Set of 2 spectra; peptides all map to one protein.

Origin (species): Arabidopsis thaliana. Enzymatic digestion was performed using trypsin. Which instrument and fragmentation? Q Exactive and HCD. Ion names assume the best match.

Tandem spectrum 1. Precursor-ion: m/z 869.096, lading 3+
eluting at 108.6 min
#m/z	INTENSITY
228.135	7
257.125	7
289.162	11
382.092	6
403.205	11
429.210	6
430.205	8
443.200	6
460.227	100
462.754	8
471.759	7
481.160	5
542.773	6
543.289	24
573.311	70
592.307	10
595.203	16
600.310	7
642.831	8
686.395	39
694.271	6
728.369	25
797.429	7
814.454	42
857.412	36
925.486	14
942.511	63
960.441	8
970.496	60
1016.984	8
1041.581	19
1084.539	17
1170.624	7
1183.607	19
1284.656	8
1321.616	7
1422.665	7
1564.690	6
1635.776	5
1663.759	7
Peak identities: 228.135 is internal IN | 257.125 is internal QQ | 289.162 is y2 | 382.092 is internal TC(triox)E | 403.205 is y3 | 429.210 is b8 2+ | 430.205 is b4 | 443.200 is y4-NH3 | 460.227 is y4 | 471.759 is y8 2+ | 481.160 is internal VTC(triox)E | 542.773 is b10 2+ | 543.289 is b5 | 573.311 is y5 | 592.307 is b11 2+ | 600.310 is b6 | 642.831 is b12 2+ | 686.395 is y6 | 728.369 is b7 | 797.429 is y7-NH3 | 814.454 is y7 | 857.412 is b8 | 925.486 is y8-NH3 | 942.511 is y8 | 960.441 is b17 2+ | 970.496 is b9 | 1016.984 is b18 2+ | 1041.581 is y9 | 1084.539 is b10 | 1170.624 is y10 | 1183.607 is b11 | 1284.656 is b12 | 1321.616 is y11 | 1422.665 is y12 | 1564.690 is b14 | 1635.776 is y14 | 1663.759 is b15
Candidate: GRDTLGQEINVTC(triox)EVQQLLGNNR
P(correct): 90%
Other contenders: n/a

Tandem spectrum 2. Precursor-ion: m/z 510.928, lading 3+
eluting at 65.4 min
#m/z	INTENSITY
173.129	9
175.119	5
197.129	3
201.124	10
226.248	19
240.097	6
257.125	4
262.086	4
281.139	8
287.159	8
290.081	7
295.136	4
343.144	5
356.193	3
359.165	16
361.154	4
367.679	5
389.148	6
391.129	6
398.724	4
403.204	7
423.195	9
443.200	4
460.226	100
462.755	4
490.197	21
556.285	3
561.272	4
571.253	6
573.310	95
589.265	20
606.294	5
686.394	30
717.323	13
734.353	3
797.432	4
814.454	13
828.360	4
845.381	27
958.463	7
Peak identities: 173.129 is a2 | 175.119 is y1 | 201.124 is b2 | 257.125 is internal QQ | 262.086 is internal TC(cam) | 287.159 is y5 2+ | 290.081 is internal C(cam)E | 343.144 is b3-H2O | 356.193 is internal VQQ | 361.154 is b3 | 389.148 is internal C(cam)EV | 391.129 is internal TC(cam)E | 403.204 is y3 | 443.200 is y4-NH3 | 460.226 is y4 | 490.197 is b4 | 556.285 is y5-NH3 | 561.272 is a5 | 571.253 is b5-H2O | 573.310 is y5 | 589.265 is b5 | 686.394 is y6 | 717.323 is b6 | 797.432 is y7-NH3 | 814.454 is y7 | 828.360 is b7-NH3 | 845.381 is b7 | 958.463 is b8
Candidate: VTC(cam)EVQQLLGNNR
P(correct): 99%
Other contenders: n/a

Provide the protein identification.
ATP synthase subunit beta, chloroplastic (atpB, P19366).

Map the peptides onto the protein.
GRDTLGQEINVTCEVQQLLGNNR (51-73), VTCEVQQLLGNNR (61-73).

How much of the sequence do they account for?
5% (23 of 498 residues).